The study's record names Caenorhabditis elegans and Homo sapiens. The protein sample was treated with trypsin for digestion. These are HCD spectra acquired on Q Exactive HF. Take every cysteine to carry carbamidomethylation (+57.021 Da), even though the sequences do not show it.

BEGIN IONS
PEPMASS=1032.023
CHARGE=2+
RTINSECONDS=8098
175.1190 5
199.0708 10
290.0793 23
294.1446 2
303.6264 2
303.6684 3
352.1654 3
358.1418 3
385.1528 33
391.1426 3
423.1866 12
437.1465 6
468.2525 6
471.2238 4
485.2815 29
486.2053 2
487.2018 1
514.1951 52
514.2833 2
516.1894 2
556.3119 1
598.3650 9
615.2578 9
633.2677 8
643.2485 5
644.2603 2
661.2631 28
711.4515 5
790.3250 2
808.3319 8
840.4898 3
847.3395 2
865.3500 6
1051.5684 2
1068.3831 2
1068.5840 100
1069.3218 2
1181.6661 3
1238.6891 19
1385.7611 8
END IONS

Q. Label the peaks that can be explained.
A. 175.1190 = y1; 290.0793 = CE internal; 352.1654 = FFG internal; 358.1418 = PME internal; 385.1528 = b3-NH3; 437.1465 = CEF internal; 468.2525 = y4-NH3; 471.2238 = IPME internal; 485.2815 = y4; 514.1951 = b4-NH3; 598.3650 = y5; 661.2631 = b5-NH3; 711.4515 = y6; 808.3319 = b6-NH3; 840.4898 = y7; 865.3500 = b7-NH3; 1068.5840 = y9; 1181.6661 = y10; 1238.6891 = y11; 1385.7611 = y12

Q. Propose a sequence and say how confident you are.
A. QLCEFFGIPMEILPNVR (0.99)

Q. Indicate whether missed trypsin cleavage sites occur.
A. It has none.